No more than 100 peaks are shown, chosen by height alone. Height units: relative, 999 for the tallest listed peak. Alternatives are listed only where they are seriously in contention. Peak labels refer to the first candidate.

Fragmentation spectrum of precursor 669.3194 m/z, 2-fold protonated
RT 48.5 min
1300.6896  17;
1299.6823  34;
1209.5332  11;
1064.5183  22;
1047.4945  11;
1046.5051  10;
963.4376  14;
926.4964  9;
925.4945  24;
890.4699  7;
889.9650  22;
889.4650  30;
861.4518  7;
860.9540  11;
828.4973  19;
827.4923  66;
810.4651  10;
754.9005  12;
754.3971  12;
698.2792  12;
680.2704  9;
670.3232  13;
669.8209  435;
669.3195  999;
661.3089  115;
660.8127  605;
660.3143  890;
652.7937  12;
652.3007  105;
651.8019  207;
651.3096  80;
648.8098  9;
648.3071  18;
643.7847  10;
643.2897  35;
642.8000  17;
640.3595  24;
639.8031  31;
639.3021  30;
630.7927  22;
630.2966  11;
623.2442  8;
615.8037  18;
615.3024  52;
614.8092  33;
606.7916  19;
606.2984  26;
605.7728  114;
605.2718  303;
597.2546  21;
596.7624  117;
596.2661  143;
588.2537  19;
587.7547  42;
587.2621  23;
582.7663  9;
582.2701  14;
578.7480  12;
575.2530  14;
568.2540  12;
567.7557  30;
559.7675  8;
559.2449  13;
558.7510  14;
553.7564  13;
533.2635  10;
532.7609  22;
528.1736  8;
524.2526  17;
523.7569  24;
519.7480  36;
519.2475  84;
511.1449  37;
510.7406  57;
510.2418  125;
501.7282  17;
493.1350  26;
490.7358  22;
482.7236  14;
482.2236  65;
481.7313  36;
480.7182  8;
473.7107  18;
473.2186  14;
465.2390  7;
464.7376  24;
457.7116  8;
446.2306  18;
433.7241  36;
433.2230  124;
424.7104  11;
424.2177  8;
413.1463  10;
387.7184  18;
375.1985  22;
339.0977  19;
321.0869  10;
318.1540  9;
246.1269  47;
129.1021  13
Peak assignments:
mz,ion
375.20,y4
528.17,y5 +D[+37.9469]
698.28,y7 +GI
1064.52,y10 +PIR
532.76,y10(2+)
640.36,b5
810.47,b7 +GI
963.44,b8 +D[+37.9469]
482.22,b8(2+)
567.76,b10(2+) +GN
596.27,b11(2+) +G
129.10,y1-H2O
511.14,y5-NH3
623.24,y6-H2O
680.27,y7-H2O
1046.51,y10-H2O
1047.49,y10-NH3
523.76,y10-H2O(2+)
473.22,b8-H2O(2+)
473.71,b8-NH3(2+)
501.73,b9-H2O(2+)
558.75,b10-H2O(2+)
559.24,b10-NH3(2+)
587.26,b11-H2O(2+)
587.75,b11-NH3(2+)
246.13,a2
660.31,precursor-H2O(2+)
669.32,precursor(2+)
482.72,b8(2+) 13C
533.26,y10(2+) 13C
568.25,b10(2+) 13C
588.25,b11-NH3(2+) 13C
596.76,b11(2+) 13C
660.81,precursor-H2O(2+) 13C
661.31,precursor-H2O(2+) 13C2
669.82,precursor(2+) 13C
670.32,precursor(2+) 13C2
Proposed sequence: C[+57.0215]LPIRGIDGNGK plus a calcium ion in place of two protons (+37.947 Da), site not determined
Confidence: 0.90
Lower-ranked matches: -
Observed mass: 1336.624 Da

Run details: The peptides result from digestion with trypsin. For these measurements the instrument was Orbitrap Exploris 480 and fragmentation was done by HCD.